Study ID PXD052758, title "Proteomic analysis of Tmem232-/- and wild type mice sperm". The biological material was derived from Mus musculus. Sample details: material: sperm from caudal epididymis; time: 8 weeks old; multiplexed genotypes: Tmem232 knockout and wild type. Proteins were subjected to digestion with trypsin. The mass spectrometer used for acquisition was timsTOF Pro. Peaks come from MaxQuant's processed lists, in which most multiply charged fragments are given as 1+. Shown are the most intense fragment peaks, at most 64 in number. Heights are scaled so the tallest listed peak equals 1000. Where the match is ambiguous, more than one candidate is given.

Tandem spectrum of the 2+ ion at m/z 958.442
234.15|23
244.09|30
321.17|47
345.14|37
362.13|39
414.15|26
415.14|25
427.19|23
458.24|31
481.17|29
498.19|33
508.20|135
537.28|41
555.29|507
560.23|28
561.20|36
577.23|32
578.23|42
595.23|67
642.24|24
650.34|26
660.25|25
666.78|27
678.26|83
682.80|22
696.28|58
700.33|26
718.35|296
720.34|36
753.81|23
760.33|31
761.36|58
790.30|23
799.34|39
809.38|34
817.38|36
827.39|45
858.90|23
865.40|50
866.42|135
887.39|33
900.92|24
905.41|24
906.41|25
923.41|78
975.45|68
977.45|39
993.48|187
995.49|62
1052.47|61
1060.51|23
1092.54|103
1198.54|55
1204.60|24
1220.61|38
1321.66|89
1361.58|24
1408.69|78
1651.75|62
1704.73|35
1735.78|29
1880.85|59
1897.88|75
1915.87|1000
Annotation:
| m/z | ion |
|---|---|
| 234.15 | y(2) +SK |
| 321.17 | y(3) +S |
| 458.24 | y(4) +H |
| 555.29 | y(5) +P |
| 718.35 | y(6) +Y |
| 865.40 | y(7) +F |
| 993.48 | y(8) +Q |
| 1092.54 | y(9) +V |
| 1220.61 | y(10) +Q |
| 1321.66 | y(11) +T |
| 1408.69 | y(12) +S |
| 1651.75 | y(14) +NE |
| 508.20 | b(4) |
| 595.23 | b(5) +S |
| 696.28 | b(6) +T |
| 923.41 | b(8) +QV |
| 1198.54 | b(10) +QF |
| 1361.58 | b(11) +Y |
| 537.28 | y(5)-H2O |
| 700.33 | y(6)-H2O |
| 975.45 | y(8)-H2O |
| 817.38 | y(14)-H2O 2+ |
| 1735.78 | y(15)-NH3 |
| 362.13 | b(3)-NH3 |
| 577.23 | b(5)-H2O |
| 905.41 | b(8)-H2O |
| 1915.87 | p |
| 244.09 | NE internal |
| 345.14 | TNE internal |
| 906.41 | b(8)-H2O 13C |
Proposed sequence: YTNESTQVQFYPHSSK - 0.99
Calculated mass: 1914.8748 Da
Cleavages seen: 12 of 15
From protein: Tektin-4 (Tekt4, Q149S1)
Residues the ladder does not order: Y1-T2, N3-E4, S15-K16